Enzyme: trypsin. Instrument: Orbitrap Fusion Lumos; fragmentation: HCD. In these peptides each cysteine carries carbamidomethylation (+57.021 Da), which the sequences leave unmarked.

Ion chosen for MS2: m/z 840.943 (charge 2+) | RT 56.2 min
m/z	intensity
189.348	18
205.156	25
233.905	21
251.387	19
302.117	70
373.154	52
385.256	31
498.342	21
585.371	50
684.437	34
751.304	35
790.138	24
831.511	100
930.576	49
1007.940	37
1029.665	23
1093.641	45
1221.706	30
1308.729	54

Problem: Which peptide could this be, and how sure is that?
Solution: (ac)-MQASQYVFVSLPLR
ID confidence: almost certain, 99%

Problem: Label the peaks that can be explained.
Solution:
385.256 → y3
498.342 → y4
585.371 → y5
684.437 → y6
831.511 → y7
930.576 → y8
1093.641 → y9
1221.706 → y10
1308.729 → y11
302.117 → b2
373.154 → b3
751.304 → b6

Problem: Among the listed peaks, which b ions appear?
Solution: b2, b3 and b6.

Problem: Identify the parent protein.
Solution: V-type proton ATPase subunit C (CTHT_0059350, G0SEQ7, Chaetomium thermophilum), residues 1 to 14.

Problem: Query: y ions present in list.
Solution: y3, y4, y5, y6, y7, y8, y9, y10 and y11.

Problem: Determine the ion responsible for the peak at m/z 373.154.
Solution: Peak at m/z 373.154, assigned b3: the first 3 residues (MQA), charge 1+.